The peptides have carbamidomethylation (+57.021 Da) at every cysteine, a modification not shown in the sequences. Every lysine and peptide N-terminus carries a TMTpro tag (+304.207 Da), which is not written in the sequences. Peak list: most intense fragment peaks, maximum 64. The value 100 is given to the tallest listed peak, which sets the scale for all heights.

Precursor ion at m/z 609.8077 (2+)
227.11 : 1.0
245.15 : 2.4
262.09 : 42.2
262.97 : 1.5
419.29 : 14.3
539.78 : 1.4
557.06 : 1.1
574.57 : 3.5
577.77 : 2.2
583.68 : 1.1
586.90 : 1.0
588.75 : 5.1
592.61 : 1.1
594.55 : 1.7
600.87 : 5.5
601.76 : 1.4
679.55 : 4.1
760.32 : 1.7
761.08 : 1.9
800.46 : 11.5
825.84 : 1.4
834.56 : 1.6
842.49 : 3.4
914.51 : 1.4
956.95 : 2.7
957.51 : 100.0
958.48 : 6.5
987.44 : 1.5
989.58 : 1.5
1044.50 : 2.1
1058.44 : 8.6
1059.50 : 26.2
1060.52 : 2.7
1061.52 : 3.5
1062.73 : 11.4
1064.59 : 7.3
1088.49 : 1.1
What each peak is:
245.15 → y2-NH3
262.09 → y2
419.29 → b1
600.87 → precursor-H2O²⁺
679.55 → b3
800.46 → y6
842.49 → b4
957.51 → b5
958.48 → b5+i
1044.50 → b6
Best candidate: NPYYDSR (prob. 95%)
Elemental formula: C48[13C]7H80N12[15N]2O17 | Calculated monoisotopic mass: 1217.6001 Da | Backbone bonds with an ion: 5 of 6

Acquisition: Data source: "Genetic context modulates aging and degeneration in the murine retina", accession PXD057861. The origin of the sample is Mus musculus. Experimental condition: material: retina; mixed conditions: nine mouse strains at 4, 12 and 18 months, both sexes, plus pooled carrier channel. Digestion: trypsin. Data were collected with CID fragmentation on Orbitrap Eclipse. Expect fragment mass errors of up to 0.5 m/z.